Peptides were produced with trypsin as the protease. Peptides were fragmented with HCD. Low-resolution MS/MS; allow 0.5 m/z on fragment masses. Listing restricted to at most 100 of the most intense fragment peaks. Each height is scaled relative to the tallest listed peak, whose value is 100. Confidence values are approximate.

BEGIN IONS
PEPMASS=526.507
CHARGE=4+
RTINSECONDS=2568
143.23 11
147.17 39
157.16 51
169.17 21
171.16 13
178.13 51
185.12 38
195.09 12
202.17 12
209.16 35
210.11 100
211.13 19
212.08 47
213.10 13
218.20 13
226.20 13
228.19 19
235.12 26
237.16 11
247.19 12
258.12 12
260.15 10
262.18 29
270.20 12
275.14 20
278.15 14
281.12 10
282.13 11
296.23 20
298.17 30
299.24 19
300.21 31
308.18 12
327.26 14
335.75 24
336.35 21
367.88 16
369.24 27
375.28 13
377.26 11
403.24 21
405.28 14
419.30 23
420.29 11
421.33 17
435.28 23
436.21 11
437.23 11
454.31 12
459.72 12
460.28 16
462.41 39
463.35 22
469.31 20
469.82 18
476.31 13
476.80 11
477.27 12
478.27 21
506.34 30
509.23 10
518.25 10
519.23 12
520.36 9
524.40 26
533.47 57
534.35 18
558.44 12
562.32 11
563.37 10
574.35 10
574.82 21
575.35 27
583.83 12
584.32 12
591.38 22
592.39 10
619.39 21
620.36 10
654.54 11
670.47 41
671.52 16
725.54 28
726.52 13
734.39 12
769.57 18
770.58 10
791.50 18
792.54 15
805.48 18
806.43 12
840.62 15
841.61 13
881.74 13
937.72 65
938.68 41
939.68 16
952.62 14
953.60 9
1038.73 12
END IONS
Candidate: LAC(cam)HHPSDFTPAVHASLDK (99%)
Share of listed intensity explained: 27%
Cleavages seen: 11 of 18
Neutral mass: 2101.999 Da
Order not shown by the fragments: L1-A2, C3-H5, P6-F9, H14-A15
Marked peaks:
y1 147.17
y2 262.18
y3 375.28
y4 462.41
y6 670.47
y7 769.57
y8 840.62
y9 937.72
y9(2+) 469.31
y10 1038.73
b2 185.12
b5 619.39
b10(2+) 583.83
a2 157.16
y5 or b9(2+) 533.47
b5 iso1 620.36
y6 iso1 671.52
y7 iso1 770.58
y9 iso1 938.68